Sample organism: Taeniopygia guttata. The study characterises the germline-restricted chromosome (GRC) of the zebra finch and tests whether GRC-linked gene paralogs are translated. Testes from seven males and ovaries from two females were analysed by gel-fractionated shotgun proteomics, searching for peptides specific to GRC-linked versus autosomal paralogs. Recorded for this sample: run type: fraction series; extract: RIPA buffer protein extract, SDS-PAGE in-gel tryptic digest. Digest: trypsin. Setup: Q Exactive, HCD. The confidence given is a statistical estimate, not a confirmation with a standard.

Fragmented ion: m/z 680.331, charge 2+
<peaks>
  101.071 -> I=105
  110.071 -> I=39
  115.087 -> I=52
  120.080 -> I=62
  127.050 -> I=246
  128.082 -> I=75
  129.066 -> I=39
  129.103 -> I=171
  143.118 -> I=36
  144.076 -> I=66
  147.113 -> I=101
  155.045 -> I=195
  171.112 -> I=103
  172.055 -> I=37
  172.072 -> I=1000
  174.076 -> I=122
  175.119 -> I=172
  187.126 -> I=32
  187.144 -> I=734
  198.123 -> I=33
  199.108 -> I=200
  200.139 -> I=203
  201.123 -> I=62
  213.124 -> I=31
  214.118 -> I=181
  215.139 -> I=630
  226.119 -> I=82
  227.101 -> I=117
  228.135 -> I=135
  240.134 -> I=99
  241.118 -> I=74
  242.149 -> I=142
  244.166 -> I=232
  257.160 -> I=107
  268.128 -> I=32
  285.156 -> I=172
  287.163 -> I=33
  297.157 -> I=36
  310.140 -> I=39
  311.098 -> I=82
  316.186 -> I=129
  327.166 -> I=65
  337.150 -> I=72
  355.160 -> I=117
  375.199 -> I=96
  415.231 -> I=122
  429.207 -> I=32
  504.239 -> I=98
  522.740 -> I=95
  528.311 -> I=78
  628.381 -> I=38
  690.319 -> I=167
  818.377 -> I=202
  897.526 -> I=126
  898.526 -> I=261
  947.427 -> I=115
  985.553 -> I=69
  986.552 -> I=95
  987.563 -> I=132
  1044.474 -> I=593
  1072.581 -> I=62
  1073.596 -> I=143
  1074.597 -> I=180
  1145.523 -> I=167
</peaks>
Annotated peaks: a2+ at 187.144 | b2+ at 215.139 | y8+ at 1044.474 | y6+ at 818.377 | y1+ at 175.119 | y5+ at 690.319 | y9+ at 1145.523 | b3+ at 316.186 | internal PEQ at 355.160 | y7+ at 947.427 | imm(Q) at 101.071 | y4+ at 504.239 | y3+ at 375.199 | y8++ at 522.740 | y5-NH3++ at 337.150
Best candidate: TLTPEQWEAER - 0.99
PTMs: none
Chemical formula: C59H90N16O21
Calculated mass: 1358.6466 Da
Matched intensity: 37%
Cleavages seen: 8 of 10
Measured neutral mass: 1358.647 Da
Order not fixed by the main ion series: T1-L2, A9-E10